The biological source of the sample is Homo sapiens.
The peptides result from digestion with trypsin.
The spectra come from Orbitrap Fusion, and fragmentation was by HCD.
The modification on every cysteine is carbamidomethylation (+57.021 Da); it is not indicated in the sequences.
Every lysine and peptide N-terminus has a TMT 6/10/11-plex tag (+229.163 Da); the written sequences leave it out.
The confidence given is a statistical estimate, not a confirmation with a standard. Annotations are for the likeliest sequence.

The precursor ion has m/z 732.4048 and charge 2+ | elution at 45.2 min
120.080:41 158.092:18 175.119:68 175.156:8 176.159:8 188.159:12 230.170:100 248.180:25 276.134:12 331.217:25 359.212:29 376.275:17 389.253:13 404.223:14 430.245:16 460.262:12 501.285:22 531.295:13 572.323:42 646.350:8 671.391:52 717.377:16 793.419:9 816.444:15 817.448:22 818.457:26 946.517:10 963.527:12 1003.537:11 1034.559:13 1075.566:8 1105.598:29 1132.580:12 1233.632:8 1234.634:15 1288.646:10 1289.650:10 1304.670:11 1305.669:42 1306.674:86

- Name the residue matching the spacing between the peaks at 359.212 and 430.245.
  Observed difference: 71.033. Matching residue: alanine (A). Residue mass: 71.037.

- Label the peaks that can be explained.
  y1 +R = 175.119, y3 +TL = 389.253, y5 +QE = 646.350, y6 +F = 793.419, y8 +AV = 963.527, y9 +A = 1034.559, y10 +A = 1105.598, b1 +E = 359.212, b2 +A = 430.245, b3 +A = 501.285, b4 +A = 572.323, b5 +V = 671.391, b6 +F = 818.457, b7 +Q = 946.517, b8 +E = 1075.566, y1-NH3 = 158.092, a1 = 331.217, internal FQ = 276.134, F immonium = 120.080, whole tag = 230.170

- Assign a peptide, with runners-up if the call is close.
  EAAAVFQETLR
Confidence in the match: 0.99

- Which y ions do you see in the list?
  y1, y3, y5, y6, y8, y9 and y10.

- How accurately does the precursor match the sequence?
  The m/z should be 732.4064 in theory, so the error is -2.2 ppm.

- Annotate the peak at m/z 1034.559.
  m/z 1034.559 corresponds to y9, i.e. the last 9 residues (AAVFQETLR), charge 1+.

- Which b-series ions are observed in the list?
  b1, b2, b3, b4, b5, b6, b7 and b8.